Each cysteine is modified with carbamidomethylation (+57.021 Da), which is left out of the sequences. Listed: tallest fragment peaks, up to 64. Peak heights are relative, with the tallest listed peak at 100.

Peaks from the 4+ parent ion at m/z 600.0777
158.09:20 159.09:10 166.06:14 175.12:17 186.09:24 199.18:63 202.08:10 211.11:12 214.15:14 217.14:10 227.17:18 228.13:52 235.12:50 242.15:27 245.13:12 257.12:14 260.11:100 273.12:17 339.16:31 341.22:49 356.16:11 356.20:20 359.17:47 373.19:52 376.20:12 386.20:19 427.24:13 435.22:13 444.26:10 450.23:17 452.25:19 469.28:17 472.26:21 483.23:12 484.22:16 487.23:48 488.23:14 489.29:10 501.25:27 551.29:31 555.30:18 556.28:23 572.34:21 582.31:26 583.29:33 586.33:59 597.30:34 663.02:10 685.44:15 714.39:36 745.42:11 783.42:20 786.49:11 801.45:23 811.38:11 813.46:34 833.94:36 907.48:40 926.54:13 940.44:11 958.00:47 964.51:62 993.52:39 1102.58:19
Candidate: IINAATFTVEREEHTIGNILR
Reliability: high
Mods: none
Mass error: +0.2 ppm
Share of listed intensity explained: 30%
Cleavages seen: 11 of 20
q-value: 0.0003
Annotation: [(199.18, "a2"), (341.22, "b3"), (958.00, "y16^2+"), (907.48, "y15^2+"), (993.52, "y17^2+"), (833.94, "y14^2+"), (714.39, "b7-17"), (582.31, "y10-18^2+"), (572.34, "y5"), (158.09, "y1-17"), (783.42, "y13^2+"), (386.20, "internal-TIGN"), (227.17, "b2"), (175.12, "y1"), (685.44, "y6"), (257.12, "internal-NAA"), (786.49, "y7")]

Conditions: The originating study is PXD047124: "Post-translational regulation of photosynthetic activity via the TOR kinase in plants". The biological material was derived from Nicotiana benthamiana. Recorded for this sample: material: leaf; treatment: vehicle (DMSO). The proteins had been digested by trypsin. The fragmentation method was HCD, and the measurements were made on Q Exactive.